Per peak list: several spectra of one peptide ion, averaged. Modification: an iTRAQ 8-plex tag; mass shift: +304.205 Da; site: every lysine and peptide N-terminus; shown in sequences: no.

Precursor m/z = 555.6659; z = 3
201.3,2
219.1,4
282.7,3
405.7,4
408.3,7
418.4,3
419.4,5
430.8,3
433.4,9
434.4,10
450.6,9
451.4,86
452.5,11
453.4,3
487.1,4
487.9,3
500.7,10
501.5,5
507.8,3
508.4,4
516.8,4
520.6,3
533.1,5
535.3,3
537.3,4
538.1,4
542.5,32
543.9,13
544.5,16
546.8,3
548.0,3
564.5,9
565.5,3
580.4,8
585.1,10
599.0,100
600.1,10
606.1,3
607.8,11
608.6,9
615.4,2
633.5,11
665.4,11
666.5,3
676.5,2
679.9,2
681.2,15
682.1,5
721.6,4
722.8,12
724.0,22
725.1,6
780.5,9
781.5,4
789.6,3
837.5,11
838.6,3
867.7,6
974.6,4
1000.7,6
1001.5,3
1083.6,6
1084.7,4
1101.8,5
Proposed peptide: QSLFGYTLK
Match confidence: confident
Modified residues: only the fixed ones; Chemical formula: C64[13C]14H125N17[15N]2O20; Monoisotopic mass: 1663.9759 Da; Explained intensity: 60%; Cleavages seen: 7 of 8; Protein match: Aldehyde dehydrogenase family 2 member C4 (ALDH2C4, Q56YU0); Order not fixed by the main ion series: S2-L3
Peaks accounted for:
451.4	y1
564.5	y2
665.4	y3
516.8	y6²⁺
433.4	b1
633.5	b3
780.5	b4
837.5	b5
419.4	b5²⁺
1000.7	b6
500.7	b6²⁺
1101.8	b7
615.4	b3-H2O
542.5	b7-H2O²⁺
599.0	b8-H2O²⁺
434.4	y5-H2O²⁺ or y1-NH3
607.8	b8²⁺ or y8-H2O²⁺
452.5	y1 M+1
565.5	y2 M+1
666.5	y3 M+1
781.5	b4 M+1
838.6	b5 M+1
1001.5	b6 M+1

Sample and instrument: Taxonomy: Arabidopsis thaliana. Spectra were acquired by CID fragmentation. The fragment scans are low resolution (about ±0.5 m/z).